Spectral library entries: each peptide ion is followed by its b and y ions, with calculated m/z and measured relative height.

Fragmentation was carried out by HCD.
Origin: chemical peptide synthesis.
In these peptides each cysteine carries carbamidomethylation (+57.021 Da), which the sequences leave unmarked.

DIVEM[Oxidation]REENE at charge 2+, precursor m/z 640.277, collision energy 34
148.060	17.03 y1
229.118	100.00 b2
262.103	14.54 y2
328.187	11.48 b3
391.146	0.77 y3
445.208	0.27 b7(2+)
457.229	1.99 b4
520.189	0.33 y4
526.222	2.47 y8(2+)
604.265	0.27 b5
676.290	8.53 y5
823.325	12.16 y6
952.368	21.18 y7
1018.451	4.73 b8
1051.436	16.75 y8
1132.494	1.29 b9

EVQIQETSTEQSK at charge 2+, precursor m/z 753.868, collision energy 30
147.113	28.69 y1
229.118	31.88 b2
234.145	21.39 y2
340.167	25.44 y6(2+)
357.177	100.00 b3
362.203	16.89 y3
470.261	10.59 b4
491.246	28.00 y4
592.294	21.55 y5
679.326	35.60 y6
727.362	10.97 b6
780.373	68.21 y7
909.416	84.47 y8
1037.475	90.28 y9
1150.559	63.43 y10
1278.617	11.50 y11

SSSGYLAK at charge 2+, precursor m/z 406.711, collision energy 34
147.113	93.55 y1
175.071	63.57 b2
218.150	100.00 y2
331.234	51.56 y3
494.297	6.91 y4
551.319	46.92 y5
638.351	87.26 y6
725.383	29.52 y7

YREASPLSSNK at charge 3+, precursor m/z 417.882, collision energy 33
131.081	2.30 y2(2+)
147.113	30.52 y1
260.629	3.64 b4(2+)
261.156	20.80 y2
304.145	6.03 b5(2+)
320.172	10.61 b2
323.182	22.88 y6(2+)
348.188	15.91 y3
352.672	18.80 b6(2+)
435.220	87.99 y4
449.214	19.40 b3
496.246	1.70 b9(2+)
520.251	27.34 b4
548.304	31.47 y5
607.283	100.00 b5
645.357	15.80 y6
732.389	1.73 y7
817.420	2.61 b7

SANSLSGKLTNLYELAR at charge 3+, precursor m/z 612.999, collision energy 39
159.076	36.84 b2
175.119	66.70 y1
246.156	11.65 y2
273.119	11.09 b3
359.240	28.86 y3
360.151	10.31 b4
488.283	48.75 y4
639.364	6.24 y11(2+)
651.346	100.00 y5
682.880	6.38 y12(2+)
739.422	3.93 y13(2+)
764.430	26.66 y6
878.473	37.96 y7
979.521	83.94 y8
1073.559	4.87 b11
1092.605	64.65 y9
1277.721	8.05 y11
1364.753	16.15 y12

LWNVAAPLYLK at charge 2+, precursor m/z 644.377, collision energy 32
147.113	6.90 y1
260.197	10.28 y2
300.171	84.72 b2
414.214	55.62 b3
423.260	22.55 y3
513.282	8.17 b4
536.344	2.15 y4
584.319	2.73 b5
587.835	1.34 y10(2+)
633.397	85.74 y5
655.356	1.43 b6
704.434	46.66 y6
775.471	96.83 y7
874.540	38.57 y8
988.583	100.00 y9
1174.662	3.78 y10